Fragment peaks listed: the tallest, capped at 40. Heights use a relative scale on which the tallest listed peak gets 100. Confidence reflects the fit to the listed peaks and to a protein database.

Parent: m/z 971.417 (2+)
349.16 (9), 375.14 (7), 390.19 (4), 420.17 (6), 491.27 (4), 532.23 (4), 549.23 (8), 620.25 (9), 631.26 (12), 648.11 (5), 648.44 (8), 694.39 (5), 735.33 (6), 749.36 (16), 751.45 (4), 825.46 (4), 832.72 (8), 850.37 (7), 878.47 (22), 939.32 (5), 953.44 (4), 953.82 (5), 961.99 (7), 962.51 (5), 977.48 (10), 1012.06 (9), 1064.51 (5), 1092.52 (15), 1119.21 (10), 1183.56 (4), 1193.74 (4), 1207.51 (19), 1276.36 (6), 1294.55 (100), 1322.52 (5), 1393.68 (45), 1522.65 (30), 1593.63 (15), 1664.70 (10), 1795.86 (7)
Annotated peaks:
| m/z | ion |
|---|---|
| 390.19 | y3 +GWK |
| 491.27 | y4 +T |
| 620.25 | y5 +E |
| 749.36 | y6 +E |
| 878.47 | y7 +E |
| 977.48 | y8 +V |
| 1092.52 | y9 +D |
| 1207.51 | y10 +D |
| 1294.55 | y11 +S |
| 1393.68 | y12 +V |
| 1522.65 | y13 +E |
| 1593.63 | y14 +A |
| 1664.70 | y15 +A |
| 349.16 | b3 +YNA |
| 420.17 | b4 +A |
| 549.23 | b5 +E |
| 648.44 | b6 +V |
| 735.33 | b7 +S |
| 850.37 | b8 +D |
| 1064.51 | b10 +DV |
| 1322.52 | b12 +EE |
| 1795.86 | b16 |
| 532.23 | b5-17 |
| 631.26 | b6-17 |
| 962.51 | p-18^2+ |
Candidates:
* YNAAEVSDDVEEETGWK: firm
Modified residues: none
Molecular formula: C83H120N20O34
Theoretical neutral mass: 1940.8276 Da
Share of listed intensity explained: 81%
Backbone bonds with an ion: 14 of 16
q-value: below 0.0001
Protein's organism: Prymnesium parvum
Stretches of unproven order: Y1-N2, G15-W16

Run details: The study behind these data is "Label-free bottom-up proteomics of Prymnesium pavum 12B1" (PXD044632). The sample originates from Prymnesium parvum. Enzyme: trypsin. Precursors were fragmented using CID; instrument: Orbitrap Fusion. Expect fragment mass errors of up to 0.5 m/z.